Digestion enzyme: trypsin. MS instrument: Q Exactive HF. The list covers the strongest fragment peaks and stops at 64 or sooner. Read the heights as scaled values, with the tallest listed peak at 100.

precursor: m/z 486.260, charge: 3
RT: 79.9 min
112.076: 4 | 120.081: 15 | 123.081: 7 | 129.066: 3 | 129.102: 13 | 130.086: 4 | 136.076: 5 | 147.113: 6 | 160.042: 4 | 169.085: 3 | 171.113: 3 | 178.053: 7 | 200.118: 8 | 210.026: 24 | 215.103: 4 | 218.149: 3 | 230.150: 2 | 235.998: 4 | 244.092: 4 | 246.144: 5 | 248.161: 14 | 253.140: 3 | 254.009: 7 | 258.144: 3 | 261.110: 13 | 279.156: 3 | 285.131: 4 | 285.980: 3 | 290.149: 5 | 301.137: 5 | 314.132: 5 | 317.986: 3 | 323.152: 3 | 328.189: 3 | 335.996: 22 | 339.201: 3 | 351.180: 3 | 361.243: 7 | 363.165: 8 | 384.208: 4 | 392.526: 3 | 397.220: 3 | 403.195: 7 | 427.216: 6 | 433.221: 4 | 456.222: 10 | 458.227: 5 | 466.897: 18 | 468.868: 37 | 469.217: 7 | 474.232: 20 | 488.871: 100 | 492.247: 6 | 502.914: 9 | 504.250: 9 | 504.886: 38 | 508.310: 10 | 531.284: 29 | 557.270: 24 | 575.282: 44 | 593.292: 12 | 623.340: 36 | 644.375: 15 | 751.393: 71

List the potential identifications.
1. EYKATIGADFLTK, very high, 99%

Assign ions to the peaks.
120.081 [F immonium]; 129.102 [y1-H2O]; 130.086 [y1-NH3]; 136.076 [Y immonium]; 147.113 [y1]; 230.150 [y2-H2O]; 244.092 [internal GAD]; 246.144 [y4-NH3^2+]; 248.161 [y2]; 361.243 [y3]; 403.195 [b3-H2O]; 474.232 [b4-H2O]; 492.247 [b4]; 508.310 [y4]; 575.282 [b5-H2O]; 593.292 [b5]; 623.340 [y5]; 751.393 [y7]

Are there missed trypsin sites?
It contains 1, located after K3.

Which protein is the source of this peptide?
GTP-binding protein YPTC5 (YPTC5, Q39573), residues 36 to 48.

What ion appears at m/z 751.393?
mz=751.393; ion=y7; description=the last 7 residues (GADFLTK), charge 1+